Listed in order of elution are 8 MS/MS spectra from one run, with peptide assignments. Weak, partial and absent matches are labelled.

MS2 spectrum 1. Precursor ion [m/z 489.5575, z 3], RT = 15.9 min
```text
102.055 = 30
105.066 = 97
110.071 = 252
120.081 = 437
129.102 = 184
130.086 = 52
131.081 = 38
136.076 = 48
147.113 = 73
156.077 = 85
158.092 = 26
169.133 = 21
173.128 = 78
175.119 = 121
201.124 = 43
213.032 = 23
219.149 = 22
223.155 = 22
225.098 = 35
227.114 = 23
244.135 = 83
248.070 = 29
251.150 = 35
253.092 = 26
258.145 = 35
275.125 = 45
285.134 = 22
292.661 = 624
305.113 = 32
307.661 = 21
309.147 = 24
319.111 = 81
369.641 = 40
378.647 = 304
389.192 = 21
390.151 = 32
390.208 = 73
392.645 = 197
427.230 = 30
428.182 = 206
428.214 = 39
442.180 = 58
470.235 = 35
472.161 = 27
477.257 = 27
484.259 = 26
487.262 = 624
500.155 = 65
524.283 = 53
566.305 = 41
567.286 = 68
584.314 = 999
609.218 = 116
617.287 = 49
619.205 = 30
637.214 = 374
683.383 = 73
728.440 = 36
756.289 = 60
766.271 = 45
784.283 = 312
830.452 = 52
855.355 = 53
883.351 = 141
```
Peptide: SC[+57.0215]DHHFVPPSQR
Confidence in the match: 0.99
Precursor mass error: -1.0 ppm; Backbone bonds with an ion: 8 of 11; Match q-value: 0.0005
Peak annotations: imm H 110.071, imm F 120.081, y1-17 158.092, y1 175.119, internal DH-28 225.098, y4^2+ 244.135, b2 248.070, internal DH 253.092, internal HH 275.125, internal HF 285.134, y5^2+ 292.661, b5^2+ 319.111, internal DHH 390.151, y3 390.208, b6^2+ 392.645, b7^2+ 442.180, y4-17 470.235, a4 472.161, y8^2+ 484.259, y4 487.262, b4 500.155, y5-18 566.305, y5-17 567.286, y5 584.314, a5 609.218, b5-18 619.205, b5 637.214, y6 683.383, a6 756.289, b6-18 766.271, b6 784.283, y7 830.452, a7 855.355, b7 883.351

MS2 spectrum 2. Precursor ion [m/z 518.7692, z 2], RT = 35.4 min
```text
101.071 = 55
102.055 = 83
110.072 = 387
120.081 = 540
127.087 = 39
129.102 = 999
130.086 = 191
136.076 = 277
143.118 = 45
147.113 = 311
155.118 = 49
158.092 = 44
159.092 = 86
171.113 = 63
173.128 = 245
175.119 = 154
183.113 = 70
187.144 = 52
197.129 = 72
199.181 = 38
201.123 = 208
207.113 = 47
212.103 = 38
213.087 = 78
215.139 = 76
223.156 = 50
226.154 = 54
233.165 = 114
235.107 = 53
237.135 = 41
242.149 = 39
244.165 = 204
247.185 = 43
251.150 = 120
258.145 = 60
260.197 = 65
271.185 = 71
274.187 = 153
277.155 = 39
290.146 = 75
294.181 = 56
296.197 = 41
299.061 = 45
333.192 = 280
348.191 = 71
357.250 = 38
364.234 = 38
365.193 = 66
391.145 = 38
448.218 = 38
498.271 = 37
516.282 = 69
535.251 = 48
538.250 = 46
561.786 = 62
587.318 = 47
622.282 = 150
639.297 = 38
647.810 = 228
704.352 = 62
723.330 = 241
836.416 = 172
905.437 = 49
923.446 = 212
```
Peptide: LSLTSSDWK
Confidence in the match: 0.99
Precursor mass error: +0.2 ppm; Backbone bonds with an ion: 8 of 8; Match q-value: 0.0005
Peak annotations: y1-18 129.102, y1-17 130.086, y1 147.113, imm W 159.092, a2 173.128, b2-18 183.113, b2 201.123, b3-18 296.197, y2 333.192, internal TSSD 391.145, y3 448.218, y4 535.251, y5 622.282, b7 704.352, y6 723.330, y7 836.416, y8-18 905.437, y8 923.446

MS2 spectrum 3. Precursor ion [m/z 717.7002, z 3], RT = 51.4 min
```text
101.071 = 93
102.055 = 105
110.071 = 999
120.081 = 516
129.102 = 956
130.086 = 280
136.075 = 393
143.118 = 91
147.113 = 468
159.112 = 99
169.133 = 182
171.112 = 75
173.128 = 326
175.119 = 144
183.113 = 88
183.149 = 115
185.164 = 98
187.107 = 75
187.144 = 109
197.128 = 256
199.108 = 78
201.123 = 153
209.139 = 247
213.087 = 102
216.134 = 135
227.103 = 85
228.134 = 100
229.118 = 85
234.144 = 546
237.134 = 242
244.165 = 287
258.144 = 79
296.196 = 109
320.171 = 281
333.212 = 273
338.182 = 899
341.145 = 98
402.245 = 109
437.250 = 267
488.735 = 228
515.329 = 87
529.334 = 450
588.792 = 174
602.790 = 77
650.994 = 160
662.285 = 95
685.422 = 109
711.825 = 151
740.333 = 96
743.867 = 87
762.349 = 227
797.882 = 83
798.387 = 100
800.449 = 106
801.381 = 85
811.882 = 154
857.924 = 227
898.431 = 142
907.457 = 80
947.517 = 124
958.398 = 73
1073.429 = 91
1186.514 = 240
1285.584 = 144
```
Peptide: SLHVLDTFD[-18.0106]GHFDGVPVVSK
Confidence in the match: 0.55
Lower-ranked matches: SLHVLDT[-18.0106]FDGHFDGVPVVSK, 0.30
The peaks do not settle the modification site.
Peak annotations (best match): imm H 110.071, imm F 120.081, y1-18 129.102, y1-17 130.086, y1 147.113, internal VS-28 159.112, internal VP-28 169.133, a2 173.128, b2-18 183.113, internal VS 187.107, internal VP 197.128, b2 201.123, internal HV-28 209.139, y2-18 216.134, internal LD 229.118, y2 234.144, internal HV 237.134, internal VPV 296.196, b3-18 320.171, y3 333.212, b3 338.182, b4 437.250, y5 529.334, b11^2+ 602.790, y18^3+ 650.994, y7 685.422, y14^2+ 743.867, b14^2+ 762.349, y8 800.449, y15^2+ 801.381, b15^2+ 811.882, y16^2+ 857.924, y17^2+ 907.457, y9 947.517

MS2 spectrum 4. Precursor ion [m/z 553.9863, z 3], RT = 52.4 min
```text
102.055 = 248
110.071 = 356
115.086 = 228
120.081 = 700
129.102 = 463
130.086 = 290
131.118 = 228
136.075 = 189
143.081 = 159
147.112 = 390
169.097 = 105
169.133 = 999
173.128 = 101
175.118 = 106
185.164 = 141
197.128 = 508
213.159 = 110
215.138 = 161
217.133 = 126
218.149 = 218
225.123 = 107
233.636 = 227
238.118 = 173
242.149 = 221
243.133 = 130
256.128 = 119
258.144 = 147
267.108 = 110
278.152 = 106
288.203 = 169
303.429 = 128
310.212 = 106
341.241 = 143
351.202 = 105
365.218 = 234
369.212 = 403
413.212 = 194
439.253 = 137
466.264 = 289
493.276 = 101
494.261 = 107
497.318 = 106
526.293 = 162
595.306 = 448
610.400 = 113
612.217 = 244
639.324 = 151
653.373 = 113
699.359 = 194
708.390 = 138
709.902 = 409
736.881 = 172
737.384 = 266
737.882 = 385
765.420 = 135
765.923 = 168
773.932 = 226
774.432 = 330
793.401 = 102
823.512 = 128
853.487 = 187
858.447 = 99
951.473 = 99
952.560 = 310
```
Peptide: LEKPLKNLTLC[+119.0041]LR
Confidence in the match: 0.30
Lower-ranked matches: LGLGAVRYLGAELAEK, 0.20
The evidence is split between these peptides.
Peak annotations (best match): imm E 102.055, y1 175.118, a2 215.138, b2-18 225.123, b2 243.133, y2 288.203, y12-17^2+ 765.420, y12-17^2+ iso1 765.923, y12^2+ 773.932, y12^2+ iso1 774.432, b7 823.512, y7 951.473

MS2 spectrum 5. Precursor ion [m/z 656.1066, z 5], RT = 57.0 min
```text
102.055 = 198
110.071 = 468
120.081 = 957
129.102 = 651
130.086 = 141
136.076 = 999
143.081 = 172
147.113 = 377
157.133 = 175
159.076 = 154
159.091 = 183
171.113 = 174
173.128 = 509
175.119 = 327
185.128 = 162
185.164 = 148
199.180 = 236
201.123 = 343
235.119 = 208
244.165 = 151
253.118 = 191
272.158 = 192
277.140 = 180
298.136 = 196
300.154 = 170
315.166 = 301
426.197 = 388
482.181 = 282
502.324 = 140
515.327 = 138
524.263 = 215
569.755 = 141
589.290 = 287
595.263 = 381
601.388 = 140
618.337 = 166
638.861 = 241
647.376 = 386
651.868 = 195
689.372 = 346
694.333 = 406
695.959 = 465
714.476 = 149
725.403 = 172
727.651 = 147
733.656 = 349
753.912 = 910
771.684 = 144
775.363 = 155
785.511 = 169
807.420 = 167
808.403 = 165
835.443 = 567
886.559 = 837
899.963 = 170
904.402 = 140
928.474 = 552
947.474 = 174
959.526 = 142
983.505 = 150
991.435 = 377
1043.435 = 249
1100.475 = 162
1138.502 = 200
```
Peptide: C[+57.0215]SPHLVLSALLSDN[+0.9840]HSATYAFSENHYWR
Confidence in the match: 0.75
Peak annotations: imm E 102.055, imm H 110.071, imm F 120.081, imm Y 136.076, imm W 159.091, y1 175.119, internal LSA 272.158, b5^2+ 298.136, b4 482.181, y3 524.263, y8^2+ 569.755, b5 595.263, b6 694.333, y17^3+ 695.959, y18^3+ 733.656, y5 775.363, b7 807.420, y6 904.402, b9-18 947.474, y7 991.435, y17^2+ 1043.435, y8 1138.502

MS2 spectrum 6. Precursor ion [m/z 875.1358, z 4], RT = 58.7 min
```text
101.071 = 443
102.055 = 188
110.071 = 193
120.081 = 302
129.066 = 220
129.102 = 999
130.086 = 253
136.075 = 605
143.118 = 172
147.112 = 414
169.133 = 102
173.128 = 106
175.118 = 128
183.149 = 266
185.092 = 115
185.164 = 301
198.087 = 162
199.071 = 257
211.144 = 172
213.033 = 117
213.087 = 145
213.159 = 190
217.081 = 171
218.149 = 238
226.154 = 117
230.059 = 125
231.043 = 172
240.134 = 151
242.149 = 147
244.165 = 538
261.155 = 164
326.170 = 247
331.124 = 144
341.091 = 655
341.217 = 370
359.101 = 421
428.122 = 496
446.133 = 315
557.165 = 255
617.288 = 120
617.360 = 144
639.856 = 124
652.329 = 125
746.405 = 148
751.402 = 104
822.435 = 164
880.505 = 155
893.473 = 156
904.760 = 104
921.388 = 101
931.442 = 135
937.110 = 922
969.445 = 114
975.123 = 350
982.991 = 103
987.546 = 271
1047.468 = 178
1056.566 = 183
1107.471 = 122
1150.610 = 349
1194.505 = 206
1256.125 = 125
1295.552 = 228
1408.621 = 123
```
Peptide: C[+39.9949]SQSENPSEC[+57.0215]QDKGEEELEKYIQESQALAK
Confidence in the match: 0.40
Peak annotations: imm Q 101.071, imm E 102.055, y1-18 129.102, y1-17 130.086, imm Y 136.075, y1 147.112, internal PS 185.092, internal SE-18 199.071, b2-18 213.033, internal SE 217.081, y2 218.149, b2 231.043, internal IQ 242.149, internal SEN 331.124, b3-18 341.091, b3 359.101, b4-18 428.122, b4 446.133, b5-18 557.165, y6 617.360, y11^2+ 639.856, y7 746.405, y23^3+ 904.760, y24^3+ 937.110, y25^3+ 975.123, y17^2+ 982.991, y9 987.546, y10 1150.610

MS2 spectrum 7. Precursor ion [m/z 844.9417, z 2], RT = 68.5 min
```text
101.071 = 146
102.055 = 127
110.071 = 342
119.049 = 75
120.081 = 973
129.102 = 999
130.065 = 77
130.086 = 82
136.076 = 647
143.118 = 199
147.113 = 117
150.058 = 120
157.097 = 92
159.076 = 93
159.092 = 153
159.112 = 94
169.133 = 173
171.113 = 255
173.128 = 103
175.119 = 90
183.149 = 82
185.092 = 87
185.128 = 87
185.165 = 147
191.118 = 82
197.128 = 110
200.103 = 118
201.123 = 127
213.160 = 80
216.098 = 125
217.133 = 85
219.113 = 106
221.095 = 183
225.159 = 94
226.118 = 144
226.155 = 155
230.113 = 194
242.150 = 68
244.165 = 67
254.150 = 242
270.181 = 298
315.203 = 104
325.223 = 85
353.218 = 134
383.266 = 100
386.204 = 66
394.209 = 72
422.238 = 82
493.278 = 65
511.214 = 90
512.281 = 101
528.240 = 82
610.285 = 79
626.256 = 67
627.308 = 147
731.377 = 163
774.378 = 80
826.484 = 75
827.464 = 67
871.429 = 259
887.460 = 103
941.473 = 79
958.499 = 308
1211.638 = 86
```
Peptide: VGAADNVFLAPVGVSAAM
Confidence in the match: 0.99
Precursor mass error: +5.0 ppm; Backbone bonds with an ion: 9 of 17; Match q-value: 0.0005
Peak annotations: imm F 120.081, a2 129.102, y1 150.058, b2 157.097, internal GAA 200.103, y2 221.095, internal SAA 230.113, internal PVG 254.150, internal PVGV 353.218, b6-17 511.214, b6 528.240, b7-17 610.285, b7 627.308, y8 731.377, b8 774.378, b9 887.460, b10-17 941.473, b10 958.499, b13 1211.638

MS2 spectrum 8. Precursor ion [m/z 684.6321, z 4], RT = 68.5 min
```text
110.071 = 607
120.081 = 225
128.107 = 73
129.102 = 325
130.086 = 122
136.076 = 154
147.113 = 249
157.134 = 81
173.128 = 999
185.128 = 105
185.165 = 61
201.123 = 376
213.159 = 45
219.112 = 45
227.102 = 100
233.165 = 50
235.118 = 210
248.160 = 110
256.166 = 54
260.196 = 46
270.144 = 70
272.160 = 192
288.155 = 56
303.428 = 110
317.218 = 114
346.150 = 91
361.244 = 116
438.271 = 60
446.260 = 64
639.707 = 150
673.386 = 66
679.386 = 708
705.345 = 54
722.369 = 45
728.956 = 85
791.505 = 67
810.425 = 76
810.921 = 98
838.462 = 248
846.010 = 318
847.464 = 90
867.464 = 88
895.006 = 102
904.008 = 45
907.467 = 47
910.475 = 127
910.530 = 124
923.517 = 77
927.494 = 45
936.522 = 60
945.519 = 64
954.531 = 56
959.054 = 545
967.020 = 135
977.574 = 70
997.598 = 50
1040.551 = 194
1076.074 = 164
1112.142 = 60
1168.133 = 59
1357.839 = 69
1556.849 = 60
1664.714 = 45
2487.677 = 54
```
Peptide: SISIALAFLSLGAHDHTVTEILEGLK
Confidence in the match: 0.90
Precursor mass error: +3.2 ppm; Backbone bonds with an ion: 12 of 25; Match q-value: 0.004
Peak annotations: imm H 110.071, imm F 120.081, y1-18 129.102, y1-17 130.086, y1 147.113, a2 173.128, b2 201.123, internal ALA 256.166, y2 260.196, b3-18 270.144, internal SIA 272.160, b3 288.155, y3 317.218, y4 446.260, y15^2+ 810.425, y15^2+ iso1 810.921, y17^2+ 910.475, y18^2+ 967.020, y19^2+ 1040.551, y20^2+ 1076.074, y22^2+ 1168.133

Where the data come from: Digested with trypsin. The experiment used Q Exactive HF-X as its mass spectrometer.